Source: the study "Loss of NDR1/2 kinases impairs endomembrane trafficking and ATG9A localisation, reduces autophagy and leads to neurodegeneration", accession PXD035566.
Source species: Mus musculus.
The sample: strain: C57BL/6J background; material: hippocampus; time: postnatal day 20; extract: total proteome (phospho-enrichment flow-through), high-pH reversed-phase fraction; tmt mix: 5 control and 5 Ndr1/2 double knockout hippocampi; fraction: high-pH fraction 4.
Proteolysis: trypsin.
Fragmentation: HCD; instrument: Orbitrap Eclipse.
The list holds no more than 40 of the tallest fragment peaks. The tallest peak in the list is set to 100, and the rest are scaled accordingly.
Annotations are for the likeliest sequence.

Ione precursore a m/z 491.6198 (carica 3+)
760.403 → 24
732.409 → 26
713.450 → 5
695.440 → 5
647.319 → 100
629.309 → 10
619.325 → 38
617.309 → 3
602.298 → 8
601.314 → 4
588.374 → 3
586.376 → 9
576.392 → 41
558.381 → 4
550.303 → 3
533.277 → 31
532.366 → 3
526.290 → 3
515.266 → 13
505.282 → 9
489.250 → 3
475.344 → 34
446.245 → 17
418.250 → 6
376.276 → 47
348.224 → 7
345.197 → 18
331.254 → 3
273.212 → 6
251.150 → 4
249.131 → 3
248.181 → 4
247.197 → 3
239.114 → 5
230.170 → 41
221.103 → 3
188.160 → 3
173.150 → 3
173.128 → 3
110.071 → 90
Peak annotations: 647.319 b4; 110.071 imm H; 376.276 y1; 576.392 y3; 230.170 tag ion; 619.325 a4; 475.344 y2; 533.277 b3; 732.409 a5; 760.403 b5; 345.197 b1; 446.245 b2; 515.266 b3-H2O; 629.309 b4-H2O; 505.282 a3; 348.224 y4-H2O 2+; 418.250 a2; 713.450 y4; 695.440 y4-H2O; 239.114 int. HT; 251.150 int. LH; 558.381 y3-H2O; 221.103 int. HT-H2O
First choice: [TMT6plex]-DTSNLHTVK[TMT6plex], probability 0.99
Theoretical neutral mass: 1471.8400 Da; Backbone bonds with an ion: 8 of 8; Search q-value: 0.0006; From protein: Neurexin-1 (Nrxn1, Q9CS84); Residues: 1003-1011; Protein's organism: Mus musculus